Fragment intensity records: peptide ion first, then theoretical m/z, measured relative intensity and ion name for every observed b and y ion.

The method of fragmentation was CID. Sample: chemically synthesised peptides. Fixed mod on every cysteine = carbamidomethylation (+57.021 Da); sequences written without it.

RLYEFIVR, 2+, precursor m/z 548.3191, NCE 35
175.119	45	y1
267.674	1	y4(2+)
270.192	4	b2
274.187	6	y2
355.187	2	b5(2+)
387.271	6	y3
411.729	3	b6(2+)
413.727	4	y6(2+)
433.256	8	b3
461.263	4	b7(2+)
470.269	4	y7(2+)
534.340	100	y4
562.298	59	b4
663.382	10	y5
709.367	38	b5
822.451	73	b6
826.446	38	y6
921.519	80	b7
939.530	54	y7

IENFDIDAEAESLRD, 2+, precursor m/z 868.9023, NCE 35
290.146	6	y2
357.177	7	b3
403.230	5	y3
490.262	38	y4
504.245	6	b4
619.272	43	b5
690.342	46	y6
732.356	19	b6
747.839	9	y13(2+)
802.384	48	b14(2+)
812.360	5	y14(2+)
819.384	31	y7
847.383	14	b7
890.421	33	y8
918.420	9	b8
1005.448	100	y9
1047.463	18	b9
1118.532	44	y10
1233.559	41	y11
1247.543	18	b11
1334.575	4	b12
1380.628	11	y12
1447.659	5	b13
1494.671	12	y13

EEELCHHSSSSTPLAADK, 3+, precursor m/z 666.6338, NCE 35
262.140	9	y2
307.679	9	y6(2+)
333.177	9	y3
404.214	9	y4
445.235	18	y9(2+)
468.187	18	b7(2+)
488.751	14	y10(2+)
511.703	9	b8(2+)
517.298	5	y5
532.267	14	y11(2+)
555.219	9	b9(2+)
598.735	9	b10(2+)
600.796	27	y12(2+)
614.351	100	y6
661.250	18	b5
669.326	9	y13(2+)
692.775	9	b12(2+)
715.398	23	y7
741.302	9	b13(2+)
749.341	100	y14(2+)
798.309	14	b6
802.430	32	y8
805.883	59	y15(2+)
833.362	9	b15(2+)
868.881	9	b16(2+)
870.404	73	y16(2+)
889.463	41	y9
926.394	32	b17(2+)
935.368	14	b7
976.495	32	y10
1063.527	23	y11
1200.585	5	y12

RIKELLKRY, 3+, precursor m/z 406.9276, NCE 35
182.081	9	y1
199.647	9	b3(2+)
264.169	9	b4(2+)
270.192	9	b2
290.184	11	y4(2+)
320.711	27	b5(2+)
338.182	9	y2
346.726	100	y5(2+)
377.253	9	b6(2+)
398.287	51	b3
441.300	4	b7(2+)
466.277	64	y3
519.351	7	b8(2+)
527.330	38	b4
531.837	4	y8(2+)
579.361	36	y4
640.414	9	b5
692.445	7	y5
753.498	2	b6

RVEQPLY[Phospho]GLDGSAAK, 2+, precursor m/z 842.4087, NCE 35
256.177	4	b2
289.187	3	y3
376.219	3	y4
385.219	36	b3
433.241	52	y5
483.726	3	b7(2+)
512.237	7	b8(2+)
513.278	56	b4
548.267	11	y6
568.779	11	b9(2+)
586.273	1	y11(2+)
610.331	2	b5
626.292	4	b10(2+)
650.303	3	y12(2+)
654.803	5	b11(2+)
661.352	6	y7
698.319	6	b12(2+)
714.824	2	y13(2+)
718.373	20	y8
723.415	22	b6
733.837	3	b13(2+)
764.358	3	y14(2+)
769.356	8	b14(2+)
961.403	12	y9
966.444	31	b7
1023.466	9	b8
1074.487	3	y10
1136.550	24	b9
1171.539	60	y11
1251.577	100	b10
1299.598	4	y12
1308.598	8	b11
1395.630	5	b12
1428.641	3	y13
1466.667	8	b13
1527.709	2	y14
1537.705	25	b14

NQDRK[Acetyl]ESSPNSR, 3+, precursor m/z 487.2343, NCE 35
175.119	2	y1
237.127	24	y4(2+)
243.109	10	b2
262.151	14	y2
280.643	5	y5(2+)
324.159	2	y6(2+)
342.675	6	b5(2+)
358.136	4	b3
376.194	5	y3
388.680	2	y7(2+)
407.196	51	b6(2+)
450.712	24	b7(2+)
473.247	45	y4
473.733	52	y8(2+)
494.228	3	b8(2+)
514.237	3	b4
542.755	8	b9(2+)
551.784	12	y9(2+)
560.279	18	y5
599.776	5	b10(2+)
609.297	100	y10(2+)
643.292	14	b11(2+)
647.311	26	y6
673.326	8	y11(2+)
684.342	3	b5
776.353	3	y7
813.385	6	b6
900.417	1	b7
987.449	6	b8

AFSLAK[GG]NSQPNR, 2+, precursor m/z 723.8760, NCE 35
219.113	2	b2
289.162	3	y2
306.145	5	b3
358.178	2	y6(2+)
386.215	100	y3
419.229	2	b4
479.247	4	y7(2+)
490.266	4	b5
514.273	26	y4
571.307	15	y9(2+)
601.305	25	y5
614.823	24	y10(2+)
636.820	1	b11(2+)
688.357	4	y11(2+)
715.348	72	y6
732.404	8	b6
846.447	8	b7
933.479	9	b8
957.486	32	y7
1028.523	27	y8
1061.537	54	b9
1141.607	4	y9
1158.590	2	b10
1228.639	4	y10
1272.633	4	b11

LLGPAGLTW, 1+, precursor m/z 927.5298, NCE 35
452.287	6	b5
509.308	26	b6
547.287	3	y5
622.392	71	b7
644.340	28	y6
701.362	100	y7
723.440	35	b8
814.446	3	y8

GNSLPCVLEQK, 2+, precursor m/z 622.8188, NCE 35
259.104	15	b3
275.171	3	y2
372.188	20	b4
404.214	7	y3
437.229	4	y7(2+)
469.241	1	b5
493.771	4	y8(2+)
517.298	8	y4
594.308	15	y10(2+)
616.366	1	y5
728.340	4	b7
776.397	3	y6
841.424	5	b8
873.450	100	y7
970.466	3	b9
986.534	4	y8
1098.525	2	b10

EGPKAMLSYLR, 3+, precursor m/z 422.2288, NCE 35
226.137	13	y3(2+)
269.653	61	y4(2+)
288.203	30	y2
326.195	30	y5(2+)
364.194	9	b7(2+)
407.710	9	b8(2+)
451.266	52	y3
538.298	100	y4
539.807	30	y9(2+)
651.382	17	y5

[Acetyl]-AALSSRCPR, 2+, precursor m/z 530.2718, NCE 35
175.119	55	y1
185.092	60	b2
272.172	92	y2
294.655	5	y4(2+)
298.176	81	b3
314.674	8	b6(2+)
338.171	10	y5(2+)
381.687	35	y6(2+)
385.208	39	b4
394.690	4	b7(2+)
432.202	100	y3
438.229	45	y7(2+)
443.216	13	b8(2+)
472.240	16	b5
473.748	75	y8(2+)
588.303	6	y4
628.341	88	b6
675.336	21	y5
762.368	37	y6
788.372	77	b7
885.425	36	b8
946.489	2	y8

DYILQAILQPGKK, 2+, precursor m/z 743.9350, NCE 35
275.208	2	y2
279.098	36	b2
332.229	2	y3
392.182	45	b3
429.282	100	y4
491.806	3	y9(2+)
505.266	16	b4
548.348	29	y10(2+)
557.341	26	y5
604.890	27	y11(2+)
633.324	8	b5
670.425	68	y6
686.422	34	y12(2+)
704.361	46	b6
783.509	58	y7
817.445	49	b7
854.546	87	y8
930.529	39	b8
982.604	63	y9
1058.588	14	b9
1095.688	44	y10
1208.772	3	y11